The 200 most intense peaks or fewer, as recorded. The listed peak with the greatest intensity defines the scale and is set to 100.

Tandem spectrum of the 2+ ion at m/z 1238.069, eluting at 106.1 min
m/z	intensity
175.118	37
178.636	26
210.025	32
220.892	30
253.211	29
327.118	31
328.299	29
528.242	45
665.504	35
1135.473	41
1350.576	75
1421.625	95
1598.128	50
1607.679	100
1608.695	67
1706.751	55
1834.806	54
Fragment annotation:
ion	m/z
y1	175.12
y10	1135.47
y12	1350.58
y13	1421.63
y14	1607.68
y15	1706.75
y16	1834.81
b5	528.24
y14+i	1608.70
Sequence: LGNQDIQVWASQQC[Carbamidomethyl]GESDANVR 90%
Mods: carbamidomethylation on C14; Elemental formula: C101H159N33O38S; Monoisotopic mass: 2474.1244 Da; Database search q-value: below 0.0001; Protein: Uncharacterized protein (LtaPh_1612200, A0A640KCQ4); Residues: 1073-1094; Order not shown by the fragments: L1-D5, S11-Q12, Q13-V21

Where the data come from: Species listed for the study: Leishmania tarentolae and Trypanosoma cruzi cruzi. Protease for the digest: trypsin. Instrument used: Q Exactive. Fragmentation used: HCD.